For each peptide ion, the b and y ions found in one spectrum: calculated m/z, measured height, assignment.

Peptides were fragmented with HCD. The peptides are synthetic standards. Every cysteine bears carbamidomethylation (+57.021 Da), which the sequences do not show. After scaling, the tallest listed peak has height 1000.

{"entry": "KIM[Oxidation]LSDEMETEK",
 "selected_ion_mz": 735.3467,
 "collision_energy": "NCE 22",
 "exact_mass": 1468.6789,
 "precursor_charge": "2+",
 "ms2": {"147.113": [578, "y(1)"],"242.186": [437, "b(2)"],"276.155": [219, "y(2)"],"377.203": [640, "y(3)"],"389.222": [391, "b(3)"],"502.306": [312, "b(4)"],"506.246": [172, "y(4)"],"547.249": [141, "b(9)^2"],"589.338": [156, "b(5)"],"614.757": [297, "y(10)^2"],"637.286": [359, "y(5)"],"662.294": [109, "b(11)^2"],"671.299": [1000, "y(11)^2"],"704.365": [547, "b(6)"],"766.329": [563, "y(6)"],"833.407": [172, "b(7)"],"881.356": [219, "y(7)"],"964.448": [94, "b(8)"],"968.388": [656, "y(8)"],"1081.472": [531, "y(9)"],"1093.490": [484, "b(9)"],"1194.538": [203, "b(10)"],"1228.507": [937, "y(10)"],"1323.581": [469, "b(11)"],"1341.591": [578, "y(11)"]}}

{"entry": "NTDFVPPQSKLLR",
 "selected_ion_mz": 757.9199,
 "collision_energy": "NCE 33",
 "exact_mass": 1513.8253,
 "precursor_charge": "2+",
 "ms2": {"175.119": [20, "y(1)"],"216.098": [190, "b(2)"],"331.125": [170, "b(3)"],"421.266": [40, "y(7)^2"],"469.793": [340, "y(8)^2"],"478.193": [190, "b(4)"],"577.262": [40, "b(5)"],"616.414": [10, "y(5)"],"841.525": [70, "y(7)"],"938.578": [1000, "y(8)"],"1037.647": [80, "y(9)"],"1184.715": [40, "y(10)"],"1299.742": [40, "y(11)"]}}

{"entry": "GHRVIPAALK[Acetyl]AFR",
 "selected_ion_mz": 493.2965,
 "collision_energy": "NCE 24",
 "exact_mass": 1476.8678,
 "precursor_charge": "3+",
 "ms2": {"175.119": [60, "y(1)"],"195.088": [20, "b(2)"],"225.632": [30, "b(4)^2"],"282.169": [340, "y(4)^2"],"322.187": [130, "y(2)"],"330.701": [230, "b(6)^2"],"338.711": [200, "y(5)^2"],"351.189": [20, "b(3)"],"366.219": [330, "b(7)^2"],"374.229": [120, "y(6)^2"],"393.224": [420, "y(3)"],"401.738": [560, "b(8)^2"],"450.257": [80, "b(4)"],"458.280": [680, "b(9)^2"],"543.333": [190, "b(10)^2"],"563.341": [1000, "b(5)"],"578.851": [80, "b(11)^2"],"642.401": [80, "y(11)^2"],"676.414": [440, "y(5)"],"731.431": [170, "b(7)"],"747.451": [350, "y(6)"],"802.468": [410, "b(8)"],"818.488": [140, "y(7)"],"915.552": [370, "b(9)"]}}

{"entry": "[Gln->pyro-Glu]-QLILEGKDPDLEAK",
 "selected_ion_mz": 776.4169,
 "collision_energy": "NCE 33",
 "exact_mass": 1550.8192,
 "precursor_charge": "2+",
 "ms2": {"147.113": [270, "y(1)"],"218.150": [610, "y(2)"],"225.123": [30, "b(2)"],"338.207": [860, "b(3)"],"347.193": [150, "y(3)"],"451.292": [320, "b(4)"],"458.243": [20, "y(8)^2"],"460.277": [340, "y(4)"],"486.753": [100, "y(9)^2"],"551.275": [120, "y(10)^2"],"575.304": [40, "y(5)"],"580.334": [70, "b(5)"],"607.817": [260, "y(11)^2"],"637.356": [20, "b(6)"],"664.359": [80, "y(12)^2"],"672.356": [1000, "y(6)"],"787.383": [270, "y(7)"],"880.477": [310, "b(8)"],"915.478": [90, "y(8)"],"972.500": [560, "y(9)"],"1092.557": [140, "b(10)"],"1101.542": [280, "y(10)"],"1205.641": [40, "b(11)"],"1214.626": [130, "y(11)"],"1334.684": [50, "b(12)"],"1405.721": [20, "b(13)"]}}

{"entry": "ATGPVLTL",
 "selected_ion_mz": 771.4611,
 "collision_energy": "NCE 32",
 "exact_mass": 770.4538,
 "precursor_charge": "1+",
 "ms2": {"173.092": [48, "b(2)"],"230.114": [71, "b(3)"],"233.150": [119, "y(2)"],"327.166": [179, "b(4)"],"346.234": [202, "y(3)"],"426.235": [1000, "b(5)"],"539.319": [821, "b(6)"],"542.355": [428, "y(5)"],"599.376": [286, "y(6)"],"640.366": [333, "b(7)"]}}

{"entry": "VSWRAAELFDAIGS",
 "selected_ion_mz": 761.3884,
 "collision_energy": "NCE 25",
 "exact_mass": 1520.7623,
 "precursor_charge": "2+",
 "ms2": {"163.071": [50, "y(2)"],"187.108": [30, "b(2)"],"276.155": [130, "y(3)"],"347.193": [40, "y(4)"],"457.248": [60, "b(8)^2"],"462.219": [40, "y(5)"],"529.288": [30, "b(4)"],"530.782": [90, "b(9)^2"],"588.296": [1000, "b(10)^2"],"600.325": [20, "b(5)"],"609.288": [40, "y(6)"],"623.814": [930, "b(11)^2"],"671.362": [110, "b(6)"],"680.356": [90, "b(12)^2"],"708.867": [60, "b(13)^2"],"722.372": [20, "y(7)"],"800.405": [140, "b(7)"],"913.489": [210, "b(8)"],"1060.557": [170, "b(9)"],"1175.584": [150, "b(10)"],"1246.621": [770, "b(11)"],"1359.706": [50, "b(12)"]}}

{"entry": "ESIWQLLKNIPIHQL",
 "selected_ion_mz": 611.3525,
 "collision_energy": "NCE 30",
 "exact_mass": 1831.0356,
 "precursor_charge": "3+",
 "ms2": {"132.102": [20, "y(1)"],"217.082": [80, "b(2)"],"260.160": [90, "y(2)"],"304.182": [160, "y(5)^2"],"330.166": [20, "b(3)"],"360.724": [10, "y(6)^2"],"397.219": [410, "y(3)"],"417.745": [10, "y(7)^2"],"481.793": [80, "y(8)^2"],"516.245": [10, "b(4)"],"538.335": [30, "y(9)^2"],"556.809": [10, "b(9)^2"],"594.877": [60, "y(10)^2"],"607.356": [1000, "y(5)"],"658.906": [90, "y(11)^2"],"720.440": [50, "y(6)"],"751.946": [220, "y(12)^2"],"757.388": [20, "b(6)"],"808.488": [60, "y(13)^2"],"834.483": [80, "y(7)"],"852.004": [30, "y(14)^2"],"870.472": [20, "b(7)"],"962.578": [40, "y(8)"],"1075.662": [20, "y(9)"],"1112.610": [50, "b(9)"],"1188.746": [20, "y(10)"]}}

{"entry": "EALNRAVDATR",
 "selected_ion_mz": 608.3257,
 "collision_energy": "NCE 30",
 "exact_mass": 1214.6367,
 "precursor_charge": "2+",
 "ms2": {"175.119": [260, "y(1)"],"201.087": [60, "b(2)"],"276.167": [10, "y(2)"],"347.204": [970, "y(3)"],"394.722": [10, "y(7)^2"],"451.744": [20, "y(8)^2"],"462.231": [80, "y(4)"],"508.286": [20, "y(9)^2"],"543.804": [420, "y(10)^2"],"561.299": [60, "y(5)"],"584.315": [70, "b(5)"],"632.336": [150, "y(6)"],"754.421": [50, "b(7)"],"869.448": [1000, "b(8)"],"940.485": [90, "b(9)"],"1041.532": [110, "b(10)"]}}

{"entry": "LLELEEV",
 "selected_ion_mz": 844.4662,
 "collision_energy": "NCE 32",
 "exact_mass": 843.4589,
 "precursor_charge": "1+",
 "ms2": {"118.086": [70, "y(1)"],"227.175": [720, "b(2)"],"247.129": [70, "y(2)"],"356.218": [1000, "b(3)"],"376.171": [50, "y(3)"],"469.302": [160, "b(4)"],"489.255": [20, "y(4)"],"598.345": [80, "b(5)"],"727.387": [50, "b(6)"]}}

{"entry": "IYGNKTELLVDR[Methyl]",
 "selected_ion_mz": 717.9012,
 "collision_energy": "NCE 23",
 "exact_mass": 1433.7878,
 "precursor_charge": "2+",
 "ms2": {"189.135": [360, "y(1)"],"277.155": [240, "b(2)"],"403.230": [80, "y(3)"],"448.219": [150, "b(4)"],"516.314": [150, "y(4)"],"551.317": [150, "y(9)^2"],"576.314": [210, "b(5)"],"579.828": [1000, "y(10)^2"],"629.398": [190, "y(5)"],"661.359": [980, "y(11)^2"],"677.362": [160, "b(6)"],"758.441": [220, "y(6)"],"806.404": [60, "b(7)"],"859.488": [870, "y(7)"],"919.488": [60, "b(8)"],"987.583": [150, "y(8)"],"1158.648": [470, "y(10)"],"1246.668": [250, "b(11)"]}}

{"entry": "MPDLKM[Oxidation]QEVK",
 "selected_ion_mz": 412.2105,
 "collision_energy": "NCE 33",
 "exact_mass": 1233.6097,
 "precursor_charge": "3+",
 "ms2": {"147.113": [1000, "y(1)"],"229.101": [30, "b(2)"],"246.181": [880, "y(2)"],"325.663": [10, "y(5)^2"],"344.127": [80, "b(3)"],"375.224": [130, "y(3)"],"389.710": [210, "y(6)^2"],"430.704": [30, "b(7)^2"],"446.252": [520, "y(7)^2"],"457.212": [30, "b(4)"],"503.282": [200, "y(4)"],"503.766": [350, "y(8)^2"],"552.292": [610, "y(9)^2"],"585.307": [30, "b(5)"],"650.318": [370, "y(5)"],"778.413": [240, "y(6)"],"860.400": [40, "b(7)"],"891.497": [150, "y(7)"],"1006.524": [130, "y(8)"]}}